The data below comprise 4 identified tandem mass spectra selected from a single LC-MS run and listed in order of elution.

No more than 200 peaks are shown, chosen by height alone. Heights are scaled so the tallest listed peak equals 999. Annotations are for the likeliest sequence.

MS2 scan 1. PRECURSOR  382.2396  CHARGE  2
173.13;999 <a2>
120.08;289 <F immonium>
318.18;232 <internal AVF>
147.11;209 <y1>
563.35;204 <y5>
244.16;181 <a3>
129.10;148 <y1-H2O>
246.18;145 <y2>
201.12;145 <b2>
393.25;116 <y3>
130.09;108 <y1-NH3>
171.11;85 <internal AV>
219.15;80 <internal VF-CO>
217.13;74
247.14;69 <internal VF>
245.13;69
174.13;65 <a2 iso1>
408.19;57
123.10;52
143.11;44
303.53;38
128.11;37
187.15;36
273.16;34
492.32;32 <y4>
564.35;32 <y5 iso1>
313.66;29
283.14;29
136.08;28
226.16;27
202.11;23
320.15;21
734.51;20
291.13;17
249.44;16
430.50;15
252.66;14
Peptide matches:
- SLAVFVK (prob. 99%)
Calculated monoisotopic mass: 762.4640 Da; Protein match: UPF0282 protein PF0593 (PF0593, Q8U378); Residues: 15-21; Taxon: Pyrococcus furiosus

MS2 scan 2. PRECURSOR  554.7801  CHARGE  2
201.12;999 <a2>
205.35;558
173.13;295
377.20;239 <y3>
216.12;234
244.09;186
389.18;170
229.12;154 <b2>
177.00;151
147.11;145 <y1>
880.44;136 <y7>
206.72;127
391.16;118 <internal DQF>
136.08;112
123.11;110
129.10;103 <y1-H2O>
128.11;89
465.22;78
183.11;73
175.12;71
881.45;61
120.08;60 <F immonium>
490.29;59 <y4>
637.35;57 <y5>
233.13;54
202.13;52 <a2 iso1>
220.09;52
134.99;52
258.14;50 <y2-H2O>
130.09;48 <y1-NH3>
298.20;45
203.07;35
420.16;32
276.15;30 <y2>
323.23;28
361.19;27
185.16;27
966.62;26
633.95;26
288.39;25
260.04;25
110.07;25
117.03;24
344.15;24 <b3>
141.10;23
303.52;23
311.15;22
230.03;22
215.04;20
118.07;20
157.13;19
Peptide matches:
- DLDQFITEK (prob. 99%)
Calculated monoisotopic mass: 1107.5448 Da; Protein match: AsnC family transcriptional regulator (PFDSM3638_05135, A0A5C0XQ84); Residues: 51-59; Taxon: Pyrococcus furiosus

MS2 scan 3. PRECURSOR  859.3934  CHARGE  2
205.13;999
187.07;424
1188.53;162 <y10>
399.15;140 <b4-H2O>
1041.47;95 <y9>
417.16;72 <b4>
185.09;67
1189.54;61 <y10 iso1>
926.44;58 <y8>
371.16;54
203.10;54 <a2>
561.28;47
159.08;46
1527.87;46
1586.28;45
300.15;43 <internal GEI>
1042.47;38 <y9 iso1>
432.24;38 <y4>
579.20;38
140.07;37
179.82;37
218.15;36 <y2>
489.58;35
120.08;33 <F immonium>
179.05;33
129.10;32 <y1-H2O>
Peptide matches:
- ETGEIFDTTYEDVAK (prob. 90%)
Calculated monoisotopic mass: 1716.7730 Da; Protein match: Peptidyl-prolyl cis-trans isomerase (PFDSM3638_07015, A0A5C0XPV8); Residues: 19-33; Taxon: Pyrococcus furiosus

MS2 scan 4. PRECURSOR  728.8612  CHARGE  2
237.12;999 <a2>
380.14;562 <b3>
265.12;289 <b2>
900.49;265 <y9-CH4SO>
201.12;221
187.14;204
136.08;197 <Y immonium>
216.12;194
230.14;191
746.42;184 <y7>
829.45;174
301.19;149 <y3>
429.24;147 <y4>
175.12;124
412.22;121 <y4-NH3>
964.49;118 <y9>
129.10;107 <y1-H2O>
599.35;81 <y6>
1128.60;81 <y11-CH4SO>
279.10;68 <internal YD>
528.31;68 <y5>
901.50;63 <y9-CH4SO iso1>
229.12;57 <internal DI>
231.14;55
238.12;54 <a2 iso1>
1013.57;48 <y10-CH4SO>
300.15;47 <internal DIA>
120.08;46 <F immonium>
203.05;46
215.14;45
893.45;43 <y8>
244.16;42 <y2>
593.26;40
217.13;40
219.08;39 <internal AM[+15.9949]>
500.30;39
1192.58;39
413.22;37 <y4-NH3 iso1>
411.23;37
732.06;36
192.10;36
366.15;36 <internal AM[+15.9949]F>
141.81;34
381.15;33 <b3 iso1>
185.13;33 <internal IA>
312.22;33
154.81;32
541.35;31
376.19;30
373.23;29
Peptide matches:
- TYDIAM[+15.9949]FAVQGPK (prob. 99%)
Calculated monoisotopic mass: 1455.7068 Da; Protein match: Probable aminomethyltransferase (gcvT, Q8U185); Residues: 145-157; Taxon: Pyrococcus furiosus

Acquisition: Organism(s): Pyrococcus furiosus. His-tag pulldown on MagneHis beads from lysed cells, acetone precipitation, SDS-PAGE with 23 gel slices, in-gel trypsin digestion, C18 nanoLC, Q Exactive HF DDA Top30; Mascot-merged results per lane. The sample: material: His-tag affinity eluate from cell lysate; genotype: His-tagged rpoD (RNA polymerase subunit D); treatment: pulldown bait: His-tagged RNA polymerase; time: 12 hours growth; medium: half-strength SME with yeast extract, peptone, pyruvate; setting: 95 °C, anaerobic. Proteolytic enzyme: trypsin. Instrument | Q Exactive HF.